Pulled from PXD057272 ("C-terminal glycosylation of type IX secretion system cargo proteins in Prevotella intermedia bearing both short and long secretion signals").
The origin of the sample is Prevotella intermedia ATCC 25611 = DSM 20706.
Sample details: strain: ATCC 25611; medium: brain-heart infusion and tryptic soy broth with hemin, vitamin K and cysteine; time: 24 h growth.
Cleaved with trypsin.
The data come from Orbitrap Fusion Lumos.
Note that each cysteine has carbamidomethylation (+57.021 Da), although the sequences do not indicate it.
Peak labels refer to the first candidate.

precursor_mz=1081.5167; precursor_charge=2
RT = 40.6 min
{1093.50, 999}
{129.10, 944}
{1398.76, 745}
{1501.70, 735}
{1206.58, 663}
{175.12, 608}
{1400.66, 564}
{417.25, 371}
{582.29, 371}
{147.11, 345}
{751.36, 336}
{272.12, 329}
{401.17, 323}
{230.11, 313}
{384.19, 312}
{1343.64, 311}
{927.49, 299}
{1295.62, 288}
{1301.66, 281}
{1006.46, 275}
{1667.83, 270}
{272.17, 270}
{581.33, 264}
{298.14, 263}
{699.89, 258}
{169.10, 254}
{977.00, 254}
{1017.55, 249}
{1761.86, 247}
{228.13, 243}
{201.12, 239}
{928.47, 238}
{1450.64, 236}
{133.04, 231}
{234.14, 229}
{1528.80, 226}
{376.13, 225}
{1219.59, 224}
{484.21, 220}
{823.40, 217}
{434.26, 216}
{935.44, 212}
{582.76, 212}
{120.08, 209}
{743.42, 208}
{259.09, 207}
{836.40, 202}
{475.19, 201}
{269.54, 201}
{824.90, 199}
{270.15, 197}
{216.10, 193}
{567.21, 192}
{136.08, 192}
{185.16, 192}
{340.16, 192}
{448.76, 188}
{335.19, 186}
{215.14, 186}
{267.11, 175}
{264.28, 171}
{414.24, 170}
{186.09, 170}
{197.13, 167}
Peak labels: 175.12 y1+ +R, 417.25 y3+ +LE, 1006.46 y9+, 1093.50 y10+ +S, 1206.58 y11+ +I, 1343.64 y12+ +H, 1400.66 y13+ +G, 1501.70 y14+ +T, 751.36 y14++, 824.90 y15++ +F, 1761.86 y16+ +L, 272.12 b3+ +AAE, 401.17 b4+ +E, 230.11 int(TGA), 120.08 immonium F
Proposed peptide: AAEELFTGHISTGAMNDLER 0.50; AAEEIFTGHISTGAMNDLER 0.50